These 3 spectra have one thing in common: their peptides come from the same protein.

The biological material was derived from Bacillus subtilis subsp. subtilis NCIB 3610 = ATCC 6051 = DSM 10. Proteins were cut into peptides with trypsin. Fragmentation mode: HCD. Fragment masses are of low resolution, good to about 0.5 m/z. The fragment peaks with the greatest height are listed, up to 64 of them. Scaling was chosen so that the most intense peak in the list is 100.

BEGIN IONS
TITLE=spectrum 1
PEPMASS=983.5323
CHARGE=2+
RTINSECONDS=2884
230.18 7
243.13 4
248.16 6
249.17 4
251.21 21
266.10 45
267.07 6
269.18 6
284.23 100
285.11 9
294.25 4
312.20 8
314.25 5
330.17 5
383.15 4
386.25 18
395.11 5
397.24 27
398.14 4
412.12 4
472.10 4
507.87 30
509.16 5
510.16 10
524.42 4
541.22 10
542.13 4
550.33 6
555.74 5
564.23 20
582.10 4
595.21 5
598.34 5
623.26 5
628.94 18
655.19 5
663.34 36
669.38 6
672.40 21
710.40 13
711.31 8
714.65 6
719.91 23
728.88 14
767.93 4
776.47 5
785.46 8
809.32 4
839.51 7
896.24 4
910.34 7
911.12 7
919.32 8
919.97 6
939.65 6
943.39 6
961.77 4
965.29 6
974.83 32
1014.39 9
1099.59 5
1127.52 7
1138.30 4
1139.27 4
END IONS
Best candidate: TQRPSVC[+57.0215]NAIESLLIHK
Confidence: 99%
Peaks accounted for: 230.18 b2, 266.10 y2-H2O, 284.23 y2, 386.25 b3, 397.24 y3, 398.14 y3 M+1, 507.87 b9(2+), 510.16 y4, 564.23 b10(2+), 623.26 y5, 628.94 b11(2+), 663.34 b12-H2O(2+), 669.38 b6, 672.40 b12(2+), 710.40 y6, 711.31 y6 M+1, 728.88 b13(2+), 785.46 b14(2+), 839.51 y7, 943.39 b8, 974.83 p-H2O(2+), 1014.39 b9, 1127.52 b10

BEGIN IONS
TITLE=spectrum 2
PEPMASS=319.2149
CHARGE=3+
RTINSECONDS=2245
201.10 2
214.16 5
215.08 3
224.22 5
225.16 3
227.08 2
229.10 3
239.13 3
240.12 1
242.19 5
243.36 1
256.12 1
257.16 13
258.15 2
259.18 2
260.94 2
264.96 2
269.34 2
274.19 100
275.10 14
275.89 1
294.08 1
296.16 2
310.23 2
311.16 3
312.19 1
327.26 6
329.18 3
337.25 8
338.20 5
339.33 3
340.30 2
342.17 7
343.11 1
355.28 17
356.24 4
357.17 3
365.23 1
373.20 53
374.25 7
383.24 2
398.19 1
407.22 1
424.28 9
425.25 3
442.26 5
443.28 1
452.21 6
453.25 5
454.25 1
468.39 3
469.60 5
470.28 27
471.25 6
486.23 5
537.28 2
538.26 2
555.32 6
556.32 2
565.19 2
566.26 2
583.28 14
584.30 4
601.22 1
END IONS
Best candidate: KLIDLVVR
Confidence: 99%
Peaks accounted for: 214.16 a2, 242.19 b2, 257.16 y2-NH3, 274.19 y2, 327.26 a3, 337.25 b3-H2O, 355.28 b3, 373.20 y3, 374.25 y3 M+1, 470.28 b4, 471.25 b4 M+1, 486.23 y4, 583.28 b5

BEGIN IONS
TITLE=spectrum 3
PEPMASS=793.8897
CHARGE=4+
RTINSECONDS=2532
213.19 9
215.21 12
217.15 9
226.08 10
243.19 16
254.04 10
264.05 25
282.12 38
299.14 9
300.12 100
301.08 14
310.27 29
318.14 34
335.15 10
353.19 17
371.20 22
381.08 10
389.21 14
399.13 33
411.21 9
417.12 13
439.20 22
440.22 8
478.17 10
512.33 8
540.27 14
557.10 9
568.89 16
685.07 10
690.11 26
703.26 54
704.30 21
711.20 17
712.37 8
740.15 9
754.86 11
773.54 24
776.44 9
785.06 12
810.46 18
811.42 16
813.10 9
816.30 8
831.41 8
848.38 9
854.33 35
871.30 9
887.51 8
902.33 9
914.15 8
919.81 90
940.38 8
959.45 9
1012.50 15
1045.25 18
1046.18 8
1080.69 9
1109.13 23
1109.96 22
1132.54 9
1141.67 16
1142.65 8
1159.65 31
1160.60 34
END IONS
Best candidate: ESTVPVLETGAGNC[+57.0215]HIFIDETAKPQMAEK
Confidence: 99%
Peaks accounted for: 217.15 b2, 300.12 b3-H2O, 318.14 b3, 399.13 b4-H2O, 417.12 b4, 478.17 y4, 703.26 y6, 704.30 y6 M+1, 773.54 y21(3+), 816.30 y22(3+), 831.41 y7, 854.33 y23(3+), 902.33 y8, 919.81 y25(3+), 959.45 y16(2+), 1045.25 y18(2+), 1080.69 y19(2+), 1109.13 y20(2+), 1132.54 y10, 1141.67 b12, 1142.65 b12 M+1, 1159.65 y21(2+)

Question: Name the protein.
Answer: Gamma-glutamyl phosphate reductase (proA, P39821).

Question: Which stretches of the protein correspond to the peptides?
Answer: KLIDLVVR (206-213), ESTVPVLETGAGNCHIFIDETAKPQMAEK (214-242), TQRPSVCNAIESLLIHK (249-265).

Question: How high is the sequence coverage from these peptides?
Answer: That is 54 of 415 residues, so 13%.